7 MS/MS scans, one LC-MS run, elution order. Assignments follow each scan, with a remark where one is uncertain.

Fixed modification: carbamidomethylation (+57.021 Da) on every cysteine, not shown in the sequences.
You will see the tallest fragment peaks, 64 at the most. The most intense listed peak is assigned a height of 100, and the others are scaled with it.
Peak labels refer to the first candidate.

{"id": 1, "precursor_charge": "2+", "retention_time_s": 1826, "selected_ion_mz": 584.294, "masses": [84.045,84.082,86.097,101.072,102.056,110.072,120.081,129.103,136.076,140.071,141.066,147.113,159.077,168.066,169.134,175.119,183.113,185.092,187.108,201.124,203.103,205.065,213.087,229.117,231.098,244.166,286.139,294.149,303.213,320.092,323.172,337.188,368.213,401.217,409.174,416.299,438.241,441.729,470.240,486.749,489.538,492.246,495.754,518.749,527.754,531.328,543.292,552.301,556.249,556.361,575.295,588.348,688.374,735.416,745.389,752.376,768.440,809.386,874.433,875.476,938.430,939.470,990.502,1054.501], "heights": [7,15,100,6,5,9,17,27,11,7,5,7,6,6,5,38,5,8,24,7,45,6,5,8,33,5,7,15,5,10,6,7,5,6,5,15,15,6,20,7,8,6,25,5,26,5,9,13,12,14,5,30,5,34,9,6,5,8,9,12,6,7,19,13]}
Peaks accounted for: 84.082 -> imm K-NH3, 86.097 -> imm L/I, 120.081 -> imm F, 175.119 -> y1, 201.124 -> a2, 205.065 -> int GM[Oxidation], 229.117 -> b2, 286.139 -> b3, 303.213 -> y2, 320.092 -> int N[Deamidated]GM[Oxidation], 368.213 -> y6^2, 416.299 -> y3, 438.241 -> y8-CH4SO^2, 441.729 -> y7^2, 470.240 -> y8^2, 495.754 -> y9-CH4SO^2, 518.749 -> y9-H2O^2, 527.754 -> y9^2, 531.328 -> y4, 552.301 -> parent-CH4SO^2, 575.295 -> parent-H2O^2, 588.348 -> y5, 735.416 -> y6, 875.476 -> y8-CH4SO, 939.470 -> y8, 990.502 -> y9-CH4SO, 1054.501 -> y9
Leading candidate: IN[Deamidated]GM[Oxidation]FGDIKR, 99%
Bond coverage: 9 of 9

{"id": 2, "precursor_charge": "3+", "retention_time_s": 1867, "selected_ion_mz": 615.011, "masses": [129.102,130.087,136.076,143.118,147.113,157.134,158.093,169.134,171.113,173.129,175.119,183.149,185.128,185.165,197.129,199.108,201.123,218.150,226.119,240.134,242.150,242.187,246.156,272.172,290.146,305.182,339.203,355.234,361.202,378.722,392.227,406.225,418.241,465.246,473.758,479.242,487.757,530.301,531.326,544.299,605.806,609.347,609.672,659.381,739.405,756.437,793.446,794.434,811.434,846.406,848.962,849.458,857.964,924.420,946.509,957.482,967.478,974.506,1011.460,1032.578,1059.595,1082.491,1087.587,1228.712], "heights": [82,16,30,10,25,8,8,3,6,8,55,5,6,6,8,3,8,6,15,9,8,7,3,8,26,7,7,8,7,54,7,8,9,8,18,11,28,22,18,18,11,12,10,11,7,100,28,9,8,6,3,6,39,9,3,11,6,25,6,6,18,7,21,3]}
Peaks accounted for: 136.076 -> imm Y, 158.093 -> y1-NH3, 169.134 -> int PV-CO, 175.119 -> y1, 197.129 -> int PV, 226.119 -> int PQ, 240.134 -> b2-H2O, 242.150 -> int QI, 242.187 -> int IK, 290.146 -> y2, 339.203 -> int IPQ, 378.722 -> y6^2, 406.225 -> b7^2, 418.241 -> y3, 479.242 -> b8-NH3^2, 487.757 -> b8^2, 531.326 -> y4, 544.299 -> b9^2, 659.381 -> y5, 739.405 -> y6-NH3, 756.437 -> y6, 793.446 -> y13^2, 848.962 -> y14-H2O^2, 849.458 -> y14-NH3^2, 857.964 -> y14^2, 946.509 -> a8, 957.482 -> b8-NH3, 974.506 -> b8, 1032.578 -> y8, 1059.595 -> a9, 1087.587 -> b9, 1228.712 -> y10
Leading candidate: KESNRPVYIPQIKN[Deamidated]R, 99%
Bond coverage: 11 of 14

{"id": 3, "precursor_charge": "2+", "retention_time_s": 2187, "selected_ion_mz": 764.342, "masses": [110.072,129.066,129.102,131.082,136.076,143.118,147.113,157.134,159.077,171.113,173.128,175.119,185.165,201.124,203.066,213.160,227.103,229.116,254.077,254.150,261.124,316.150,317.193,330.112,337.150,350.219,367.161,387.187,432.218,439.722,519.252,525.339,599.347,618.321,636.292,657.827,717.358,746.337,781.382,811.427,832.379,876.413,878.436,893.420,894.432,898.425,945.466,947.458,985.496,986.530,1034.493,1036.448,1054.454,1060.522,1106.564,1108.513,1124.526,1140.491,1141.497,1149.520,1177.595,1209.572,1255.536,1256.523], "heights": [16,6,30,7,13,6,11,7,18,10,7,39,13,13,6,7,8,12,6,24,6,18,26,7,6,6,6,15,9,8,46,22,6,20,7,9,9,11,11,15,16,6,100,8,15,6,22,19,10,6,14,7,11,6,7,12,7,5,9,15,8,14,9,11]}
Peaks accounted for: 131.082 -> a2, 136.076 -> imm Y, 159.077 -> b2, 175.119 -> y1, 254.150 -> b3-H2O, 316.150 -> int SLD, 317.193 -> y3, 387.187 -> b4, 432.218 -> y4, 519.252 -> y5, 618.321 -> y6, 781.382 -> y7, 876.413 -> y8-H2O, 894.432 -> y8, 1036.448 -> y9-H2O, 1054.454 -> y9, 1141.497 -> y10, 1256.523 -> y11
Leading candidate: ASLDSCP[Oxidation]YVSDAAR, 75%

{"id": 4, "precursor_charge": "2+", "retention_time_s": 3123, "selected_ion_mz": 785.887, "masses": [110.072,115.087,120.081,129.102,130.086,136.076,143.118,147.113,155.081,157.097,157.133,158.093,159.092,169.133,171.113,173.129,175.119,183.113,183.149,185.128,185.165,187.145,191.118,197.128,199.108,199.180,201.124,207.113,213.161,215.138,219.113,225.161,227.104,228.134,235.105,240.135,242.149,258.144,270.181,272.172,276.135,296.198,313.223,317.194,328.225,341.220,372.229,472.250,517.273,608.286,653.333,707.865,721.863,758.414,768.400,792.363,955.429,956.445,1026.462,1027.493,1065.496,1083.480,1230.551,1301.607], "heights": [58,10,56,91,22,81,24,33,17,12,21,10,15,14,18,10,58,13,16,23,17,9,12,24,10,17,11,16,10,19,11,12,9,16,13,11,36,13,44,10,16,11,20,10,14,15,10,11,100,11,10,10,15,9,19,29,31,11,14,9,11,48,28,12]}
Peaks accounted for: 120.081 -> imm F, 129.102 -> a2, 130.086 -> y1-NH3, 136.076 -> imm Y, 143.118 -> int GL-CO, 147.113 -> y1, 157.097 -> b2, 157.133 -> int LA-CO, 159.092 -> imm W, 171.113 -> int GL, 185.128 -> int LA, 191.118 -> int AF-CO, 207.113 -> int AY-CO, 219.113 -> int AF, 235.105 -> int AY, 242.149 -> int GLA, 258.144 -> y2-NH3, 270.181 -> b3, 276.135 -> int AFG, 313.223 -> a4, 341.220 -> b4, 517.273 -> y6, 792.363 -> y8, 955.429 -> y9, 1026.462 -> y10, 1083.480 -> y11, 1230.551 -> y12
Leading candidate: VGLAFGAYGW[Dioxidation]GGGAQK, 90%
Bond coverage: 9 of 15

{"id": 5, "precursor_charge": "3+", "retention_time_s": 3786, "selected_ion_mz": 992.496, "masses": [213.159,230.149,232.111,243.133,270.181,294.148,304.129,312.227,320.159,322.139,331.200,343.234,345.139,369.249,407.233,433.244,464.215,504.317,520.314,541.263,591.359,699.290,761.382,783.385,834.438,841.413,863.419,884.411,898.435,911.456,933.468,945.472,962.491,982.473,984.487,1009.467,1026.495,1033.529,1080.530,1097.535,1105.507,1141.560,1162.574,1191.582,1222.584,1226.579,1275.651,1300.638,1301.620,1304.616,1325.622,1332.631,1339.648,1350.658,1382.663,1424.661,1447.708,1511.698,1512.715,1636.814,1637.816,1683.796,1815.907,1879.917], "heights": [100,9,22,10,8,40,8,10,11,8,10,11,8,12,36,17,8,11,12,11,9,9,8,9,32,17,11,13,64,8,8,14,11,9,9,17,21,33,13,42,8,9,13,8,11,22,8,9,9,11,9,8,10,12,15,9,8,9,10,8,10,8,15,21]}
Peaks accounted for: 213.159 -> b2, 230.149 -> y2-CH4SO, 243.133 -> int LE, 294.148 -> y2, 304.129 -> int GYT-H2O, 312.227 -> b3, 320.159 -> int VGY, 322.139 -> int GYT, 343.234 -> y3-CH4SO, 345.139 -> int TAGD, 369.249 -> b4, 407.233 -> y3, 464.215 -> int YDGK, 520.314 -> y4, 541.263 -> int PVTAGD, 591.359 -> y5, 834.438 -> y8-CH4SO, 841.413 -> y7, 898.435 -> y8, 911.456 -> b8, 962.491 -> y9-CH4SO, 1009.467 -> y9-NH3, 1026.495 -> y9, 1033.529 -> y10-CH4SO, 1097.535 -> y10, 1162.574 -> y11-CH4SO, 1222.584 -> y23^2, 1226.579 -> y11, 1275.651 -> b12-NH3, 1300.638 -> y25-CH4SO^2, 1332.631 -> y25^2, 1339.648 -> y12, 1447.708 -> y14-CH4SO, 1511.698 -> y14, 1636.814 -> b16, 1637.816 -> b16 M+1, 1683.796 -> y16, 1815.907 -> y18-CH4SO, 1879.917 -> y18
Leading candidate: IVVGYTYDGKPVTAGDLEAQGSM[Dioxidation]ALLM[Oxidation]K, 90%
Bond coverage: 18 of 27

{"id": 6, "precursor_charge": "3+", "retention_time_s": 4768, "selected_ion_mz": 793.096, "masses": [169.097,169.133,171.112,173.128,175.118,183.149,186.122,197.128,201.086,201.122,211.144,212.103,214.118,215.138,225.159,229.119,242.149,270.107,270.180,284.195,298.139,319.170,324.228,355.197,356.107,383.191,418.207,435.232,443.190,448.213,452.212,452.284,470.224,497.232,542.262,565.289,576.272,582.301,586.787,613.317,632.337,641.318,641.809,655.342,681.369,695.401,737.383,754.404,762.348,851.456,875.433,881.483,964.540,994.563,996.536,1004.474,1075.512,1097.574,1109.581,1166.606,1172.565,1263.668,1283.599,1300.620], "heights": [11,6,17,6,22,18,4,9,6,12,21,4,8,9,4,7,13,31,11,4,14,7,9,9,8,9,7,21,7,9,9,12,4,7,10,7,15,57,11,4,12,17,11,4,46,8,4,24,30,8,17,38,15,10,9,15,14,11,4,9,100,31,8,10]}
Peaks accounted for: 175.118 -> y1, 298.139 -> int PAE, 319.170 -> y3, 324.228 -> int LPI, 443.190 -> b5, 448.213 -> y4, 452.284 -> int PIIQ, 542.262 -> b6, 576.272 -> y5, 586.787 -> y10^2, 641.318 -> b7, 641.809 -> y11-H2O^2, 737.383 -> b8-NH3, 754.404 -> b8, 762.348 -> y6, 851.456 -> b9, 875.433 -> y7, 964.540 -> b10, 1004.474 -> y8, 1075.512 -> y9, 1172.565 -> y10, 1283.599 -> y11-NH3, 1300.620 -> y11
Leading candidate: AGGQEVVLPIIQPAELWQESGR, 90%
Bond coverage: 16 of 21

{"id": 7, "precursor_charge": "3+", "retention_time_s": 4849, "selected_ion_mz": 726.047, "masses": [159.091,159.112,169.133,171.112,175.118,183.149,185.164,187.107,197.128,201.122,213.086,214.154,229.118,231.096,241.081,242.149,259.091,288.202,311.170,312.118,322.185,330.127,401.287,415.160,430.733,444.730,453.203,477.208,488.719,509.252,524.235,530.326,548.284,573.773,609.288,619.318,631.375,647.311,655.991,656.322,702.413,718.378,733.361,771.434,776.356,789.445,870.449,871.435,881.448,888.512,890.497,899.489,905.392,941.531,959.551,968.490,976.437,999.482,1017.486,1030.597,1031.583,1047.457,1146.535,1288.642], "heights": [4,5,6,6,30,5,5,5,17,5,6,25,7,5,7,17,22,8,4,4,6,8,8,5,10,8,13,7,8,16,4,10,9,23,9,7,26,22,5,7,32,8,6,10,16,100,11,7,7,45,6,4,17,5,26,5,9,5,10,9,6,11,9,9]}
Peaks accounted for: 159.112 -> int VS-CO, 171.112 -> int AV, 175.118 -> y1, 187.107 -> int VS, 201.122 -> int VE-CO, 213.086 -> int TE-H2O, 214.154 -> a2, 229.118 -> int VE, 231.096 -> int TE, 241.081 -> int EE-H2O, 242.149 -> b2, 259.091 -> int EE, 288.202 -> y2, 312.118 -> int EEA-H2O, 330.127 -> int EEA, 401.287 -> y3, 444.730 -> b8^2, 477.208 -> int PPH[Oxidation]E, 509.252 -> b9^2, 530.326 -> y4, 573.773 -> b10^2, 609.288 -> b11^2, 631.375 -> y5, 647.311 -> int PPH[Oxidation]EAV, 702.413 -> y6, 771.434 -> y7-H2O, 789.445 -> y7, 870.449 -> b8-H2O, 871.435 -> b8-NH3, 888.512 -> y8, 941.531 -> y9-H2O, 959.551 -> y9, 999.482 -> b9-H2O, 1017.486 -> b9, 1030.597 -> y10, 1146.535 -> b10
Leading candidate: QLPPH[Oxidation]EAVEEAAVSATELLR, 45%; alternatively QLP[Oxidation]PHEAVEEAAVSATELLR, 15%; alternatively QLPP[Oxidation]HEAVEEAAVSATELLR, 15%
The doubt is over which residue is modified.

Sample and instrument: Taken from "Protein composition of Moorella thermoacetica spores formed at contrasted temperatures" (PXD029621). Sample species: Moorella thermoacetica ATCC 39073. Recorded for this sample: strain: ATCC 39073; material: spores; treatment: sporulation at 55 °C; medium: meat liver agar; extract: total spore protein extract. Cleaved with trypsin. Instrument and fragmentation method: Exactive Plus, HCD.